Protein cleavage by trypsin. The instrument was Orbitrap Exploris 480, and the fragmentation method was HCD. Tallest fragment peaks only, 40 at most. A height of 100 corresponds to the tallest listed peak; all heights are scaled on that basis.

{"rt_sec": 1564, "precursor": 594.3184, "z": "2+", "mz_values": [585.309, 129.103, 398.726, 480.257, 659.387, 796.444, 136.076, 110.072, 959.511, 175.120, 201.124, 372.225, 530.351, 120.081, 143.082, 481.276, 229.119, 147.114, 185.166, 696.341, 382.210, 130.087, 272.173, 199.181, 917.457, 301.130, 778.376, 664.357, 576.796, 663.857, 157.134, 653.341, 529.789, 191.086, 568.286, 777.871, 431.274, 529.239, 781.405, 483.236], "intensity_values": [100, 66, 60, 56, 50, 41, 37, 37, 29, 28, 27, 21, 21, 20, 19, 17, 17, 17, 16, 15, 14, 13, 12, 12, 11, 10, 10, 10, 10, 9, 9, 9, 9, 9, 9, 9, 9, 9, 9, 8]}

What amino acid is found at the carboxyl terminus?
R, that is, arginine.

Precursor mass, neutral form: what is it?
1186.622 Da, from (m/z − 1.00728) × 2.

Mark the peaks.
585.309 -> parent-H2O 2+, 398.726 -> y6 2+, 480.257 -> y7 2+, 659.387 -> y5, 796.444 -> y6, 136.076 -> immonium Y, 110.072 -> immonium H, 959.511 -> y7, 175.120 -> y1, 201.124 -> a2, 229.119 -> b2, 301.130 -> int(YH), 529.789 -> y8 2+, 431.274 -> y3, 529.239 -> b4

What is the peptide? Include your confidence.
{"EVYHEVQKR": 0.90}

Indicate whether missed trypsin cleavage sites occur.
1, located after K8.

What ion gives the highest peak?
What appears at m/z 585.309 is parent-H2O 2+, namely the whole peptide after loss of water.